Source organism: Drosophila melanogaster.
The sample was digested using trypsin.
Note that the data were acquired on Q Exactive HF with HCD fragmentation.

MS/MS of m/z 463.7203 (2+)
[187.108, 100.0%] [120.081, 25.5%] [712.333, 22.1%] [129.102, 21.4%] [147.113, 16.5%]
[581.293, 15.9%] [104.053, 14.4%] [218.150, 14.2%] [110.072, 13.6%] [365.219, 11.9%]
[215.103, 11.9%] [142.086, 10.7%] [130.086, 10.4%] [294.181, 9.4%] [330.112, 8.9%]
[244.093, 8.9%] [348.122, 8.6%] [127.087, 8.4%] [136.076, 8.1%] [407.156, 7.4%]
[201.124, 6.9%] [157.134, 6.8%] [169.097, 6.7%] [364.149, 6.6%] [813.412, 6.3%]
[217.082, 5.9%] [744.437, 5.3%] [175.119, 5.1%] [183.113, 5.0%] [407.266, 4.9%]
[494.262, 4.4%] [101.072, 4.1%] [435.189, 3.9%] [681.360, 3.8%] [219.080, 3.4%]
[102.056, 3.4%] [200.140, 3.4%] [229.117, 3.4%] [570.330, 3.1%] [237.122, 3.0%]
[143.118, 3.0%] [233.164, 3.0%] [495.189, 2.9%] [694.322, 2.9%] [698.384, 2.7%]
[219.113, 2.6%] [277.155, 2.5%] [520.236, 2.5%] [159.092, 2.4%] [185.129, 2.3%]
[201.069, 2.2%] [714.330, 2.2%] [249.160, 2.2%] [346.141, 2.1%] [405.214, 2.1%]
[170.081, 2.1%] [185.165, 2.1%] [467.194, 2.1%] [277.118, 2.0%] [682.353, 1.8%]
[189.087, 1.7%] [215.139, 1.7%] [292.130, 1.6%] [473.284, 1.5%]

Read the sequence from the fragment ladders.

In neutral form, the 2+ precursor at m/z 463.7203 has a mass of 925.426 Da.

Reading from the C-terminal end, the y series starts at water plus a proton (19.018):
y1 147.113: +128.095 = K
y2 218.150: +71.037 = A
y3 365.219: +147.069 = F
y4 494.262: +129.043 = E
y5 581.293: +87.031 = S
y6 712.333: +131.040 = M
Final y -> MH+: 214.10 = maybe D + V; order not shown

The b series is read from the N-terminus and starts from a proton (1.007):
b2 215.103: +214.096 = maybe D + V; order not shown
b3 346.141: +131.038 = M

These singly charged ions give only part of the sequence: {214.096}MSEFAK.

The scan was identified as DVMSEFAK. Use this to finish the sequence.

214.096 = DV (calculated 214.095)
Peptide mass: 925.422 Da (calculated).

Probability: 99%
Fragment annotation: 102.056 [immonium E]; 104.053 [immonium M]; 120.081 [immonium F]; 129.102 [y1-H2O]; 130.086 [y1-NH3]; 147.113 [y1]; 187.108 [a2]; 189.087 [internal SE-CO]; 200.140 [y2-H2O]; 201.069 [internal MS-H2O]; 201.124 [y2-NH3]; 215.103 [b2]; 217.082 [internal SE]; 218.150 [y2]; 219.080 [internal MS]; 219.113 [internal FA]; 277.118 [internal EF]; 330.112 [internal MSE-H2O]; 346.141 [b3]; 348.122 [internal MSE]; 364.149 [internal SEF]; 365.219 [y3]; 435.189 [internal SEFA]; 494.262 [y4]; 495.189 [internal MSEF]; 581.293 [y5]; 694.322 [y6-H2O]; 712.333 [y6]